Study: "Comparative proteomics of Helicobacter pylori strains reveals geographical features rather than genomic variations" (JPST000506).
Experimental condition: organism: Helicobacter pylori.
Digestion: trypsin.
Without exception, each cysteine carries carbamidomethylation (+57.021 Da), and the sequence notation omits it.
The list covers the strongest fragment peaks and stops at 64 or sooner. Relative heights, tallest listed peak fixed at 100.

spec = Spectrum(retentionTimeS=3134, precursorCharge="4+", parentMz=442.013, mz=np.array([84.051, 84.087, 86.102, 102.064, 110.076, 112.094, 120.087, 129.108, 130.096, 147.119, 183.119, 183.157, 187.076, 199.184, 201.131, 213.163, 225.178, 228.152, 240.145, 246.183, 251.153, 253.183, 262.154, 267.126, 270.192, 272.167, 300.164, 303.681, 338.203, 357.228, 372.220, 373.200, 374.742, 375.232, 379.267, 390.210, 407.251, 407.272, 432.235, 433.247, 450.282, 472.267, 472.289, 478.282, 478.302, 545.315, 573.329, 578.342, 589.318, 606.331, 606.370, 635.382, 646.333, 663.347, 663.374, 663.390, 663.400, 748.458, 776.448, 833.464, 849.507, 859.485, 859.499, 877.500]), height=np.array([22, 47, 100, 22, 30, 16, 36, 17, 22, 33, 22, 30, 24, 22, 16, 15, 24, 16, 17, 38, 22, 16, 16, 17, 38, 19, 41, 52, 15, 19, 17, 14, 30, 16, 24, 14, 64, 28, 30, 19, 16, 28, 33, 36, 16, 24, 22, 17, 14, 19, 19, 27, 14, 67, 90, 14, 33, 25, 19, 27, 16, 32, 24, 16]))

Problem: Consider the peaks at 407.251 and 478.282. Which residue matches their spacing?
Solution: Peak-to-peak difference 71.031; matches alanine (A), residue mass 71.037.

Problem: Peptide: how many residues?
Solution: 16 amino acid residues.

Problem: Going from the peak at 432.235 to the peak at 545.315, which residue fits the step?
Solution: The interval measures 113.080 and matches leucine or isoleucine (L/I), residue mass 113.084.

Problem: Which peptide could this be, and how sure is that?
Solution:
1. RLHAQGITPFVIGEVK	high

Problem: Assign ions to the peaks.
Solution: 246.18 -> y2+, 270.19 -> b2+, 303.68 -> b5++, 375.23 -> y3+, 379.27 -> a3+, 390.21 -> b3-NH3+, 407.25 -> b3+, 432.24 -> y4+, 478.28 -> b4+, 545.32 -> y5+, 578.34 -> a5+, 589.32 -> b5-NH3+, 606.33 -> b5+, 635.38 -> y12-H2O++, 646.33 -> b6-NH3+, 663.37 -> b6+, 748.46 -> a7+, 776.45 -> b7+, 849.51 -> a8+, 859.49 -> b8-H2O+, 877.50 -> b8+